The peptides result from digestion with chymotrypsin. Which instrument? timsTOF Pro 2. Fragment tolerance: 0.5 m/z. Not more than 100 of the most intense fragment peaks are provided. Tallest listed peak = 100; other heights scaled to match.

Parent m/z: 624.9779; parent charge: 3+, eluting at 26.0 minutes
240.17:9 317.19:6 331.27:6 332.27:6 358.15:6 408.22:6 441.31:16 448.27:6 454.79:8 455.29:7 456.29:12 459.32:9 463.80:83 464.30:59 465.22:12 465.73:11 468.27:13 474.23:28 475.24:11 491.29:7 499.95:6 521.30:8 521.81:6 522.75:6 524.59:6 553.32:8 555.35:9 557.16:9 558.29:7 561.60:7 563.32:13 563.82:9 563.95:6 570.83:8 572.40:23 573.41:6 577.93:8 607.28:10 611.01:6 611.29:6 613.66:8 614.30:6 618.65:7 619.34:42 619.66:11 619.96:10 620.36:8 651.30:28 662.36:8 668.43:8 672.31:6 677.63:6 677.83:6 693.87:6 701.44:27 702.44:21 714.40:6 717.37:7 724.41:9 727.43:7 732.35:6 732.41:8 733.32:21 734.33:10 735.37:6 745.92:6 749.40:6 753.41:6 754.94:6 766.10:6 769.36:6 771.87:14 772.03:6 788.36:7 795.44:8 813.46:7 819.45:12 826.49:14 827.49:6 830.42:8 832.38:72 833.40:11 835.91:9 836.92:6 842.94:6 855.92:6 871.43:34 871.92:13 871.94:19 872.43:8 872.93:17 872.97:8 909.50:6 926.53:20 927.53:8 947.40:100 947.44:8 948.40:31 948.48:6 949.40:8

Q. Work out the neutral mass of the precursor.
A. The neutral mass is 1871.912 Da, from (m/z − 1.00728) × 3.

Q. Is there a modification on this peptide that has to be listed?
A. Modifications to report: none.

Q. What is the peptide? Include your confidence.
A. DTDRSGTVDPQELQKAL
Assignment confidence: 0.99
Other candidates: none close

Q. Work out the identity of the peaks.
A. 947.40 -> b(9); 463.80 -> y(8)^2; 832.38 -> b(8); 619.34 -> precursor-H2O^3; 871.43 -> b(16)^2; 474.23 -> b(9)^2; 651.30 -> b(12)^2; 701.44 -> y(6); 572.40 -> y(5); 733.32 -> b(7); 926.53 -> y(8); 441.31 -> y(4)-H2O; 771.87 -> b(14)^2 or y(14)^2; 833.40 -> b(8) M+1; 734.33 -> b(7) M+1; 459.32 -> y(4); 555.35 -> y(5)-NH3; 835.91 -> b(15)^2; 927.53 -> y(8) M+1; 570.83 -> y(10)^2; 521.30 -> y(9)^2; 331.27 -> y(3); 614.30 -> b(6)-H2O; 573.41 -> y(5) M+1

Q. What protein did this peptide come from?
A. Sorcin (SRI, P30626), residues 113 to 129.